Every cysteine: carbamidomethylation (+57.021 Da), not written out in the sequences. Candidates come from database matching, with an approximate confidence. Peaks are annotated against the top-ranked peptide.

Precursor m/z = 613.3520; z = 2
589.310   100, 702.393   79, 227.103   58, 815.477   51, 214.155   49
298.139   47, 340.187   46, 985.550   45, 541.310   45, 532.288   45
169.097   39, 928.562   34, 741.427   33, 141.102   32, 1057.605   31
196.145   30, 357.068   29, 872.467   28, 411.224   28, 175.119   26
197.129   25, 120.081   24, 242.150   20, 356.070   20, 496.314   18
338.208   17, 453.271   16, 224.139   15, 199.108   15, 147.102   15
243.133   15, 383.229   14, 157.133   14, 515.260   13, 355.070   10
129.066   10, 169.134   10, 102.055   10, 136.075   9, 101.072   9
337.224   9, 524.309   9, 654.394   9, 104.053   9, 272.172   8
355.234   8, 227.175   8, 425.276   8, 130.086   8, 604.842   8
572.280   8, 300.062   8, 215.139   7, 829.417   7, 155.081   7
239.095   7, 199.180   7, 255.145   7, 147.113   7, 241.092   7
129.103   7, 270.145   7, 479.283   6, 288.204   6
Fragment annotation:
imm(E): 102.055
imm(Y): 136.075
a2: 141.102
internal GP: 155.081
b2: 169.097
y1: 175.119
internal PE-CO: 199.108
internal LL-CO: 199.180
internal EL-CO: 215.139
internal PE: 227.103
internal LL: 227.175
internal EL: 243.133
a3: 270.145
b3: 298.139
internal PEL: 340.187
a4: 383.229
b4: 411.224
internal PELL: 453.271
a5: 496.314
y4-NH3: 515.260
b5: 524.309
y4: 532.288
y5-NH3: 572.280
y5: 589.310
prec-NH3++: 604.842
y6: 702.393
y7: 815.477
y8: 928.562
y9: 1057.605
ID: APELLLGPPYR
Match confidence: high, 98%
Mods: none
Elemental formula: C58H92N14O15
Monoisotopic mass: 1224.6867 Da
Mass error: +2.3 ppm
Intensity explained: 58%
Bonds covered: 7 of 10
Protein: Protein kinase domain-containing protein (CHLRE_03g164250v5, A0A2K3DWM0)
Protein positions: 1669-1679
Taxon: Chlamydomonas reinhardtii
Measured neutral mass: 1224.689 Da

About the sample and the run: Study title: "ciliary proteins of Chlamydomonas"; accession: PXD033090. The specimen is from Chlamydomonas reinhardtii. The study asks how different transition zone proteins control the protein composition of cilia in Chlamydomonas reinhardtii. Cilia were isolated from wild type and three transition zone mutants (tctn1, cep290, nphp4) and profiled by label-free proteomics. Conditions of this sample: strain: 21gr (CC-1690, mt+); genotype: wild type; material: cilia. The proteins underwent trypsin digestion. Tandem mass spectra were obtained on Q Exactive HF by means of HCD fragmentation.